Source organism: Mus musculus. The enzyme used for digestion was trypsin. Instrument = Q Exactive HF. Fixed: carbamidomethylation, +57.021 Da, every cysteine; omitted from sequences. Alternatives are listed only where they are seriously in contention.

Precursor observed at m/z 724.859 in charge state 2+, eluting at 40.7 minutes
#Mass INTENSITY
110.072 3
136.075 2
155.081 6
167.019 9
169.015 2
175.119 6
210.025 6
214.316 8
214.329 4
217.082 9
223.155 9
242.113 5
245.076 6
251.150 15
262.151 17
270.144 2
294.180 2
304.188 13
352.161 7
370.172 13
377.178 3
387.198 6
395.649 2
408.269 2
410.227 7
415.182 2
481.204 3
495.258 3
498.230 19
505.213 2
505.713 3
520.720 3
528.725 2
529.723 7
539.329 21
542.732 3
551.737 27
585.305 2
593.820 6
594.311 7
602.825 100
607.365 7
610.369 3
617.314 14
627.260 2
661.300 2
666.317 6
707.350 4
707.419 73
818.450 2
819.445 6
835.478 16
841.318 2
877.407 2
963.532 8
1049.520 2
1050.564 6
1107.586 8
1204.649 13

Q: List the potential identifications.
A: DEPGSQQPAPGPIR (0.99)

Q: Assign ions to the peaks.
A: 602.825 is y12++; 707.419 is y7+; 539.329 is y5+; 498.230 is PGSQQ internal; 835.478 is y8+; 370.172 is PGSQ internal; 1204.649 is y12+; 217.082 is a2+; 963.532 is y9+; 1107.586 is y11+; 594.311 is y12-NH3++; 155.081 is PG internal; 593.820 is y12-H2O++; 175.119 is y1+; 245.076 is b2+; 1050.564 is y10+; 242.113 is PGS internal; 610.369 is y6+; 818.450 is y8-NH3+

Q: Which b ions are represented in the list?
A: b2.